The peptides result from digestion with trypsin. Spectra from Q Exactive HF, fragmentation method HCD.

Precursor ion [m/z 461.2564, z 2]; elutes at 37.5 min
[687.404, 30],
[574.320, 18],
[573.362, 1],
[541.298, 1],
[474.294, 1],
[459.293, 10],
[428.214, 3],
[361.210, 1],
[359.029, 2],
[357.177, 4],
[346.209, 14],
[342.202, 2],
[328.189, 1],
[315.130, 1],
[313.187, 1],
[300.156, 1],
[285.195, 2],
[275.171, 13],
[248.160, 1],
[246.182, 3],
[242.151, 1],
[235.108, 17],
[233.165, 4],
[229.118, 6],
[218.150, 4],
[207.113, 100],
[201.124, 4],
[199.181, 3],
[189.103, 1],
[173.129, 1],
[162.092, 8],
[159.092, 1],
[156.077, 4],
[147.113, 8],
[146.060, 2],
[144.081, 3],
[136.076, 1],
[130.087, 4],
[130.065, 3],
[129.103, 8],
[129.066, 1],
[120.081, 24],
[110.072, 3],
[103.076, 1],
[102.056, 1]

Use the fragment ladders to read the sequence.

The precursor's neutral mass is 920.498 Da, given m/z 461.2564 and charge 2+.

y series read C-terminus first; origin at water plus a proton (19.018):
y1 147.113: +128.095 = K
y2 218.150: +71.037 = A
y3 275.171: +57.021 = G
y4 346.209: +71.038 = A
y5 459.293: +113.084 = L/I
y6 574.320: +115.027 = D
y7 687.404: +113.084 = L/I
Spacing between the final y ion and MH+: 234.10 = maybe A + Y, or F + S, or H + P; order not shown

These steps get as far as <gap 234.10>LDLAGAK, leaving the gaps open. Any L could be I.

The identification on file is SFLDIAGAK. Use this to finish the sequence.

234.10: SF, 234.100 by calculation
Peptide mass: 920.497 Da (calculated).

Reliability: secure
Marked peaks: imm(F) = 120.081; AG internal = 129.066; y1-H2O = 129.103; y1-NH3 = 130.087; y1 = 147.113; y2-NH3 = 201.124; a2 = 207.113; y2 = 218.150; LD internal = 229.118; b2 = 235.108; IAG internal = 242.151; y3 = 275.171; DIA internal = 300.156; IAGA internal = 313.187; LDI internal = 342.202; y4 = 346.209; DIAG internal = 357.177; y5 = 459.293; y6 = 574.320; y7 = 687.404